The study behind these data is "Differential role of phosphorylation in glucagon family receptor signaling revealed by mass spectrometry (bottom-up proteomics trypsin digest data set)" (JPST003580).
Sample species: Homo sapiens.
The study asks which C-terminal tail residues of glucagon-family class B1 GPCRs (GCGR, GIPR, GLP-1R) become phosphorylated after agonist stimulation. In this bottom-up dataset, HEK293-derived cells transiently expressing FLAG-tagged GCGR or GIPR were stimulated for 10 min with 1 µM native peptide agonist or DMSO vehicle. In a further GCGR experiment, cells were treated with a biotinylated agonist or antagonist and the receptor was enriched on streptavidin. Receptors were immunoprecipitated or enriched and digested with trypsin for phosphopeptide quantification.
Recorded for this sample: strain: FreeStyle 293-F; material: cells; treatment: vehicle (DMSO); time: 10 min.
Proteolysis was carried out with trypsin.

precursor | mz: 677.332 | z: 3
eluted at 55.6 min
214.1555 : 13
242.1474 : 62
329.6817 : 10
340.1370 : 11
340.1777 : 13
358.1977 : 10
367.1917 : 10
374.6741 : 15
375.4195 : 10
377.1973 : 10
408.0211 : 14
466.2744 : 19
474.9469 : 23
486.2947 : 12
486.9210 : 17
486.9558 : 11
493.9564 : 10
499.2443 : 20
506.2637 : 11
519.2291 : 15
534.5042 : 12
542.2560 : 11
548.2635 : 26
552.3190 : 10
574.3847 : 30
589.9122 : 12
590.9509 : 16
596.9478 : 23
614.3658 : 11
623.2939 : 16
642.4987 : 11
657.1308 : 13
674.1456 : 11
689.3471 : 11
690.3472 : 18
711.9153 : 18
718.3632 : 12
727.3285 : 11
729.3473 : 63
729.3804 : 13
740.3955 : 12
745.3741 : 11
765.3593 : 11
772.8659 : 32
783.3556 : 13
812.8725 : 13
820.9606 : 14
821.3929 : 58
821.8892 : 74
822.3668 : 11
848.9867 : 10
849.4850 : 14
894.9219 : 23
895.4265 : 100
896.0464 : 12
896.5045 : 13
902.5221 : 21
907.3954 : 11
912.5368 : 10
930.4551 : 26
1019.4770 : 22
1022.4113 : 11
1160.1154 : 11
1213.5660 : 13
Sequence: (+57.02)-LAFPSPFGHLSEGFSHSR
Confidence: long shot, 35%
Runners-up: none found
Observed mass: 2028.974 Da
Explained peaks: y9 = 1019.4770 | y11 = 1213.5660 | y13++ = 729.3473 | y15++ = 821.3929 | y16++ = 894.9219 | y16+++ = 596.9478 | y17++ = 930.4551 | b2 = 242.1474 | b9++ = 506.2637 | b14++ = 772.8659 | y15-NH3++ = 812.8725 | b13-H2O++ = 690.3472 | a2 = 214.1555 | int. PSPFGH = 623.2939 | y15++ 13C = 821.8892